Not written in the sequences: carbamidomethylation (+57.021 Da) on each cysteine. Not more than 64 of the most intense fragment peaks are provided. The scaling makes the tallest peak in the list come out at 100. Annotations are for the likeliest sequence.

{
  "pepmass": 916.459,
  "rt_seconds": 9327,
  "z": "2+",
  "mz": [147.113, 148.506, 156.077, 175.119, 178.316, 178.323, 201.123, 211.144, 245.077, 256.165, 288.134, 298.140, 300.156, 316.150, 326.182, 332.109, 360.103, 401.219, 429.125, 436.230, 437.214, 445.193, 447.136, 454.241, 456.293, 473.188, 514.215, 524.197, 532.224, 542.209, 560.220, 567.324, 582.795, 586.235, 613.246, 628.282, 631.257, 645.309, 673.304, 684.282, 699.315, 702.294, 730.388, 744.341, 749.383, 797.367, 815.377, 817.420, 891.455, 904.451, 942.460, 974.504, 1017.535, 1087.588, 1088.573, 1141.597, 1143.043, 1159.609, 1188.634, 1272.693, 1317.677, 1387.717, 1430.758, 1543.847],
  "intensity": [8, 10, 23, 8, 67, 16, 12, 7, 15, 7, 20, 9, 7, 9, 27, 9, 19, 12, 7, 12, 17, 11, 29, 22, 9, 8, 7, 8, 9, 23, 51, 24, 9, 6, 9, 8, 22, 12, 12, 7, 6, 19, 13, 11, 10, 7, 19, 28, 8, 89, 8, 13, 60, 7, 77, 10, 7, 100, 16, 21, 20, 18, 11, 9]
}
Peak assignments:
156.077  y_1
326.182  y_3
454.241  y_4
567.324  y_5
730.388  y_6
817.420  y_7
904.451  y_8
1017.535  y_9
1088.573  y_10
1159.609  y_11
1272.693  y_12
1387.717  y_13
201.123  b_2
316.150  b_3
445.193  b_4
560.220  b_5
673.304  b_6
744.341  b_7
815.377  b_8
436.230  y_4-H2O
437.214  y_4-NH3
1141.597  y_11-H2O
298.140  b_3-H2O
542.209  b_5-H2O
797.367  b_8-H2O
532.224  a_5
645.309  a_6
245.077  DE internal
256.165  IAA internal
300.156  DIA internal
332.109  SDE internal
360.103  DED internal
447.136  SDED internal
473.188  DEDI internal
Peptide: LSDEDIAAISSYIQGLH
Reliability: 50%
Other possibilities: LSDEDIAALSSYIQGLH (50%)
The sequence fits with Ile and with Leu.

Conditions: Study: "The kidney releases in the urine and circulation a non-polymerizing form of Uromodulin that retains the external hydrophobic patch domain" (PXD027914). Sample details: organism: Homo sapiens; method: Orbitrap Fusion Lumos, trypsin digest, EThcD. Digestion was done with trypsin. These are HCD spectra.